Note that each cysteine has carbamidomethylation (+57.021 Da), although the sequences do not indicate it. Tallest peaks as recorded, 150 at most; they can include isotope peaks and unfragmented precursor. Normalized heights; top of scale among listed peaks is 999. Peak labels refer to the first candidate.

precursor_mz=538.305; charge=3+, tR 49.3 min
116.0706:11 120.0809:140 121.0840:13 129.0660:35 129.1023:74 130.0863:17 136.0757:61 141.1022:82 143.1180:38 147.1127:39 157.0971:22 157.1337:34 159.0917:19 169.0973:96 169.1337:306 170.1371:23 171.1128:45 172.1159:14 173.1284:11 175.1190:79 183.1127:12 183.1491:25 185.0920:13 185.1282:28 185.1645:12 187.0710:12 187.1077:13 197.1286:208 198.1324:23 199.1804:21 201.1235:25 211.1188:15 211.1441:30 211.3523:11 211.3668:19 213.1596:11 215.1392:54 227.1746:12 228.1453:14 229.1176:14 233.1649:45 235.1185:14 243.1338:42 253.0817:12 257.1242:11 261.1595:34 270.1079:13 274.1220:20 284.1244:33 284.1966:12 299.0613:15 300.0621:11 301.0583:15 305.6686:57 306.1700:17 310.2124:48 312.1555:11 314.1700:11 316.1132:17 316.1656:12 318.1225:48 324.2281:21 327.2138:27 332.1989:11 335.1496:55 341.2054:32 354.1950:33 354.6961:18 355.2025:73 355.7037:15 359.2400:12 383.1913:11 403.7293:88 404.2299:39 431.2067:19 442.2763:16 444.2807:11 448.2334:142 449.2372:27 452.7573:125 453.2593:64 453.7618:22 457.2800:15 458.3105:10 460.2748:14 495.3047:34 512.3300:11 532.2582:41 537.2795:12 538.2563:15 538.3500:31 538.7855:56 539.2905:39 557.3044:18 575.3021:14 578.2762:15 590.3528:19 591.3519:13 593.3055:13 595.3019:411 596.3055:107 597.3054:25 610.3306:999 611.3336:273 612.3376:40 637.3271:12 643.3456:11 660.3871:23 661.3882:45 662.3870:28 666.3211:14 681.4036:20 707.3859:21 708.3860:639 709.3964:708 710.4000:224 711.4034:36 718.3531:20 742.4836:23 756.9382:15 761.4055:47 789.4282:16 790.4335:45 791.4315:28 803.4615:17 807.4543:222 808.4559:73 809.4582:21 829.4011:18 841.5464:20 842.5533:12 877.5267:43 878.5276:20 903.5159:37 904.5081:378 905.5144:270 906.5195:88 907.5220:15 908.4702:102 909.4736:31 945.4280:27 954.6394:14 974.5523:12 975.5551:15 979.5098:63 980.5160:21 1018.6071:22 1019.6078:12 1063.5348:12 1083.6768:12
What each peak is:
- 175.1190: y1 +R
- 335.1496: y2 +C
- 448.2334: y3 +L
- 595.3019: y4 +F
- 708.3860: y5 +L
- 807.4543: y6 +V
- 904.5081: y7 +P
- 452.7573: y7++
- 228.1453: b2 +AR
- 327.2138: b3 +V
- 495.3047: b5 +PA
- 610.3306: b6 +D
- 305.6686: b6++
- 709.3964: b7 +V
- 355.2025: b7++
- 403.7293: b8++ +P
- 1018.6071: b10 +VL
- 318.1225: y2-NH3
- 431.2067: y3-NH3
- 578.2762: y4-NH3
- 790.4335: y6-NH3
- 211.1188: b2-NH3
- 593.3055: b6-NH3
- 789.4282: b8-NH3
- 681.4036: a7
- 141.1022: int. PA-CO
- 169.0973: int. PA
- 169.1337: int. VP-CO
- 185.1645: int. VL-CO
- 187.0710: int. AD
- 197.1286: int. VP
- 213.1596: int. VL
- 233.1649: int. LF-CO
- 261.1595: int. LF
- 274.1220: int. LC
- 284.1244: int. PAD
- 310.2124: int. PVL
- 312.1555: int. DVP
- 383.1913: int. VPAD
- 457.2800: int. PVLF
- 120.0809: immonium F
- 121.0840: immonium F isotope
- 170.1371: int. VP-CO isotope
- 198.1324: int. VP isotope
- 306.1700: b6++ isotope
- 355.7037: b7++ isotope
- 404.2299: b8++ isotope
- 449.2372: y3 isotope
- 453.2593: y7++ isotope
- 453.7618: y7++ 2nd isotope
- 596.3055: y4 isotope
- 597.3054: y4 2nd isotope
- 611.3336: b6 isotope
- 612.3376: b6 2nd isotope
- 710.4000: b7 isotope
- 711.4034: b7 2nd isotope
- 791.4315: y6-NH3 isotope
- 808.4559: y6 isotope
- 809.4582: y6 2nd isotope
- 905.5144: y7 isotope
- 906.5195: y7 2nd isotope
- 907.5220: y7 3rd isotope
- 1019.6078: b10 isotope
Call: ARVPADVPVLFLCR 0.99
Molecular formula: C73H121N21O18S | Calculated monoisotopic mass: 1611.8919 Da | Intensity explained: 77% | Source protein: Rhodanese-like domain-containing protein (H16_A2336, Q0K989) | Residues: 88-101 | Species: Cupriavidus necator
Further peaks fit a co-eluting peptide: VALEAMVLAR [z=2] - b2 171.1128, b3 284.1966, y3 359.2400, y4 458.3105, y6 660.3871

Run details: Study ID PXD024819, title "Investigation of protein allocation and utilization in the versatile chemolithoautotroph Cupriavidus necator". The sample material stems from Cupriavidus necator H16. Recorded for this sample: strain: H16 (DSM 428); genome: GCA_000009285.2; material: whole cells; setting: chemostat steady state; medium: minimal medium, ammonium limitation (fructose carbon source); dilution rate: 0.20 per hour. Peptides were produced with trypsin as the protease. Fragment spectra were generated by HCD and measured on Q Exactive HF.